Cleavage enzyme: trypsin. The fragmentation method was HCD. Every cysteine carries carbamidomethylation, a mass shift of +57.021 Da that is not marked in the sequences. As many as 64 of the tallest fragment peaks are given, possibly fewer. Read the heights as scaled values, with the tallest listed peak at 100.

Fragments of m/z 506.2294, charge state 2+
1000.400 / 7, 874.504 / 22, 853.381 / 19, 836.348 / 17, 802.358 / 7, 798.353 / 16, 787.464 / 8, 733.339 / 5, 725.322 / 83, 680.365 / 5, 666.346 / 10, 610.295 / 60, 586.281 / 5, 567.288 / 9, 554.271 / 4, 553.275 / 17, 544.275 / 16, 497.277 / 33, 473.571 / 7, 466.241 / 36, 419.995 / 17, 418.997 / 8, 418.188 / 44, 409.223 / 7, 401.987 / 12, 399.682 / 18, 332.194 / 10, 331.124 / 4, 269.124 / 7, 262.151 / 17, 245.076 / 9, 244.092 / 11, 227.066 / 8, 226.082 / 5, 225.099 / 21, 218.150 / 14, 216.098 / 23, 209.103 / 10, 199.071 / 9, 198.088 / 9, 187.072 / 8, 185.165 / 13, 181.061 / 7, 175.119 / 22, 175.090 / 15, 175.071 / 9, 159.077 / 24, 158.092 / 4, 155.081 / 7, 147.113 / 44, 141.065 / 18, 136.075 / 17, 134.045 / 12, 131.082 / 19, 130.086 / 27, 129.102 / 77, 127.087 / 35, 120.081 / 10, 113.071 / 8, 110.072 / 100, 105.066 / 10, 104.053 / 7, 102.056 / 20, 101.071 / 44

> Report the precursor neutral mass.
1010.444 Da, the result of (m/z minus 1.00728) times 2.

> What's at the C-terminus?
R (arginine).

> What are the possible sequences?
ASQDGSGFSR
Posterior probability: 99%
Runners-up: none

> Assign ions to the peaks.
y1 = 175.119; y2 = 262.151; y3 = 409.223; y4 = 466.241; y5 = 553.275; y6 = 610.295; y7 = 725.322; y8 = 853.381; b2 = 159.077; y1-NH3 = 158.092; y8-NH3 = 836.348; y8-H2O++ = 418.188; b2-H2O = 141.065; b3-H2O = 269.124; a2 = 131.082; internal SQD = 331.124; imm Q = 101.071; imm F = 120.081

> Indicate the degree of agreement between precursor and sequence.
Error +2.5 ppm vs. calculated m/z 506.2281.